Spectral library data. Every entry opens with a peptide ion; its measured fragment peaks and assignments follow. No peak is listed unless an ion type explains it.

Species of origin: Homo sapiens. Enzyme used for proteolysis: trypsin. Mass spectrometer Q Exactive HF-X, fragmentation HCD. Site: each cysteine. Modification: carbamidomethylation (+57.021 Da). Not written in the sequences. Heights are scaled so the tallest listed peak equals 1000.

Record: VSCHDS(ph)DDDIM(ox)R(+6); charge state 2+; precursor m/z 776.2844
m/z=264.176, y=152, assignment=y2-CH4SO
m/z=328.176, y=117, assignment=y2
m/z=329.128, y=235, assignment=b3-H2O
m/z=377.262, y=359, assignment=y3-CH4SO
m/z=413.124, y=151, assignment=int(CHD)
m/z=441.261, y=345, assignment=y3
m/z=456.202, y=264, assignment=a4
m/z=484.199, y=192, assignment=b4
m/z=492.287, y=202, assignment=y4-CH4SO
m/z=500.160, y=115, assignment=int(SCHD)
m/z=554.226, y=322, assignment=y9-H3PO4^2
m/z=556.289, y=223, assignment=y4
m/z=571.217, y=305, assignment=y9-CH4SO^2
m/z=599.224, y=312, assignment=b5
m/z=603.216, y=363, assignment=y9^2
m/z=607.315, y=208, assignment=y5-CH4SO
m/z=634.241, y=319, assignment=y10-H3PO4^2
m/z=671.317, y=198, assignment=y5
m/z=677.754, y=369, assignment=y11-H3PO4^2
m/z=683.238, y=328, assignment=y10^2
m/z=694.748, y=293, assignment=y11-CH4SO^2
m/z=722.342, y=145, assignment=y6-CH4SO
m/z=726.748, y=233, assignment=y11^2
m/z=744.281, y=1000, assignment=precursor-CH4SO^2
m/z=767.276, y=153, assignment=precursor-H2O^2
m/z=786.335, y=126, assignment=y6
m/z=855.362, y=282, assignment=y7-H3PO4
m/z=970.388, y=568, assignment=y8-H3PO4
m/z=996.282, y=121, assignment=b8
m/z=1013.322, y=162, assignment=b9-H3PO4
m/z=1107.446, y=198, assignment=y9-H3PO4
m/z=1111.306, y=198, assignment=b9
Posterior probability: 99%